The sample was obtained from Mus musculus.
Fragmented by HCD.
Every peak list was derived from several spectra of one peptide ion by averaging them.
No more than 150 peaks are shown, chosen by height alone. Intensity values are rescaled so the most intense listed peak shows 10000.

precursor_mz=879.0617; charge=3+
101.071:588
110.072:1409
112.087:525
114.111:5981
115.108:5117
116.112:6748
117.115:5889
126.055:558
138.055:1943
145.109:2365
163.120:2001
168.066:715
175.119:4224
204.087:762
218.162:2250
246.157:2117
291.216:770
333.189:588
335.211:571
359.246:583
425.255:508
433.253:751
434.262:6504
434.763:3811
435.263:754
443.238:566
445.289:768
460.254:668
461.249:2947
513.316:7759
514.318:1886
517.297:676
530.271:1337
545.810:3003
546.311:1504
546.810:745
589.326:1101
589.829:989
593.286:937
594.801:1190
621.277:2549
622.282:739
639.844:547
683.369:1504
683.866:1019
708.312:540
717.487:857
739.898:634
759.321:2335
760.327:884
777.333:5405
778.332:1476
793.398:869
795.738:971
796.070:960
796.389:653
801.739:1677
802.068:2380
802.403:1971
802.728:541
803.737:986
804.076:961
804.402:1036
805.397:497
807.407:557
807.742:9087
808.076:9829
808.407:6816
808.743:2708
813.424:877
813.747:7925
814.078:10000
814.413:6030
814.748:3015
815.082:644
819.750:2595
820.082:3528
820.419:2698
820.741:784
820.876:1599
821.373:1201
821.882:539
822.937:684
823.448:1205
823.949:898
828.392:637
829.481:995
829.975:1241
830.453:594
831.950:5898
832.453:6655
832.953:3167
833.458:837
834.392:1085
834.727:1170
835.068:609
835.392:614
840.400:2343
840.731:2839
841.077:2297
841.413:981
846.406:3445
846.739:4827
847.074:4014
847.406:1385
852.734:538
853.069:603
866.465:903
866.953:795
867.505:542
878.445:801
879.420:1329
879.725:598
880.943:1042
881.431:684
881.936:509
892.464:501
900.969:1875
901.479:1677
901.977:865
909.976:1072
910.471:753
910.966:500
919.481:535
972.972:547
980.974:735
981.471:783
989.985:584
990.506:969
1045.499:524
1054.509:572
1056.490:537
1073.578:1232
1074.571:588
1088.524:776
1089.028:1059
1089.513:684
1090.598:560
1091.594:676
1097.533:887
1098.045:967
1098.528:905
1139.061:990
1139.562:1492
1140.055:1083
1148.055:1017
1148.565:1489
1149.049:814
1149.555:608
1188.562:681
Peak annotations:
| m/z | ion |
|---|---|
| 175.12 | y1 +R |
| 513.32 | y4 +PQI |
| 335.21 | y5++ +R |
| 434.26 | y7++ +PT |
| 594.80 | y10++ +PGS[Phospho] |
| 880.94 | y16++ |
| 246.16 | b1 +[iTRAQ4plex]-T |
| 333.19 | b2 +S |
| 461.25 | b3 +Q |
| 621.28 | b4 +C[Carbamidomethyl] |
| 708.31 | b5 +S |
| 425.26 | y7-H2O++ |
| 545.81 | y10-H3PO4++ |
| 589.33 | y11-H3PO4++ |
| 639.84 | y12-H3PO4++ |
| 683.37 | y13-H3PO4++ |
| 831.95 | y16-H3PO4++ |
| 443.24 | b3-H2O |
| 777.33 | b6-H3PO4 |
| 218.16 | a1 |
| 433.25 | a3 |
| 593.29 | a4 |
| 846.41 | precursor-H3PO4+++ |
| 101.07 | imm Q |
| 112.09 | imm R-NH3 |
| 145.11 | whole tag |
| 114.11 | reporter |
| 115.11 | reporter |
| 116.11 | reporter |
| 117.12 | reporter |
| 434.76 | y7++ M+1 |
| 435.26 | y7++ M+2 |
| 514.32 | y4 M+1 |
| 546.31 | y10-H3PO4++ M+1 |
| 546.81 | y10-H3PO4++ M+2 |
| 589.83 | y11-H3PO4++ M+1 |
| 622.28 | b4 M+1 |
| 683.87 | y13-H3PO4++ M+1 |
| 778.33 | b6-H3PO4 M+1 |
| 832.45 | y16-H3PO4++ M+1 |
| 832.95 | y16-H3PO4++ M+2 |
| 833.46 | y16-H3PO4++ M+3 |
| 846.74 | precursor-H3PO4+++ M+1 |
| 847.07 | precursor-H3PO4+++ M+2 |
| 847.41 | precursor-H3PO4+++ M+3 |
| 881.43 | y16++ M+1 |
| 881.94 | y16++ M+2 |
Potential peptides:
- [iTRAQ4plex]-TSQC[Carbamidomethyl]SS[Phospho]PSLSTSPGS[Phospho]PTRPQIR 85%
- [iTRAQ4plex]-TSQC[Carbamidomethyl]SS[Phospho]PSLSTS[Phospho]PGSPTRPQIR 10%
These differ only in where the modification sits.
Mods: an iTRAQ 4-plex tag on the N-terminus, carbamidomethylation on C4, phosphorylation on S6 and phosphorylation on S15
Chemical formula: C98[13C]3H173N32[15N]O43P2S
Bond coverage: 11 of 21